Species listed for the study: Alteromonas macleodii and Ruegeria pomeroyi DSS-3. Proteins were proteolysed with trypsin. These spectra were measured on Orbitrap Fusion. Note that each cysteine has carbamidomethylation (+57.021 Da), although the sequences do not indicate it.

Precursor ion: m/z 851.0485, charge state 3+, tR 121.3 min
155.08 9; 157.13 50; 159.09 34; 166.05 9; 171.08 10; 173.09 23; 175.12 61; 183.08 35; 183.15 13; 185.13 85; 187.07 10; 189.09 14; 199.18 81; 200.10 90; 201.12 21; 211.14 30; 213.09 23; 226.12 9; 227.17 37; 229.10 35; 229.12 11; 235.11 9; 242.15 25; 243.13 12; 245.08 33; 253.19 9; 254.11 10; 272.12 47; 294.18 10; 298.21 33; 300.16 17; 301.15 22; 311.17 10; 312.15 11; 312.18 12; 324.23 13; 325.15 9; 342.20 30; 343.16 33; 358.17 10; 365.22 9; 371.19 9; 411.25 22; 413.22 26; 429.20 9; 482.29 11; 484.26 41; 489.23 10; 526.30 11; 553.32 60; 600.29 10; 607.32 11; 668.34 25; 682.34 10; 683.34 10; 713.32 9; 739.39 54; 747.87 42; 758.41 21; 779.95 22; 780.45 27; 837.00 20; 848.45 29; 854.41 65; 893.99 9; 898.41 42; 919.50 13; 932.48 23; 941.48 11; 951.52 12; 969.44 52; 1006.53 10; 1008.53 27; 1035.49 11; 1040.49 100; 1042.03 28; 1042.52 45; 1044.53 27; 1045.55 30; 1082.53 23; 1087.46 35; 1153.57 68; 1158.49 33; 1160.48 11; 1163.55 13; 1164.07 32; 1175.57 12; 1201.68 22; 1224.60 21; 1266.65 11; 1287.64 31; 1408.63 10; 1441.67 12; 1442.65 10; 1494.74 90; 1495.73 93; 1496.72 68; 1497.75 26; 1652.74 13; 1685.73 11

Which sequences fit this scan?
STTAQMFVDEGCALWDADAAVHR 0.99

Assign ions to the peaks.
175.12 = y1, 312.18 = y2, 411.25 = y3, 482.29 = y4, 553.32 = y5, 668.34 = y6, 739.39 = y7, 854.41 = y8, 1040.49 = y9, 1153.57 = y10, 1224.60 = y11, 1441.67 = y13, 1685.73 = y15, 189.09 = b2, 489.23 = b5, 1087.46 = y19-NH3(2+), 171.08 = b2-H2O, 272.12 = b3-H2O, 343.16 = b4-H2O, 242.15 = int(AAV), 301.15 = int(TAQ), 159.09 = immonium W

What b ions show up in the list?
b2 and b5.

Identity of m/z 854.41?
m/z 854.41 = y8; the last 8 residues (DADAAVHR), charge 1+.

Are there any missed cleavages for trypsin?
It has none.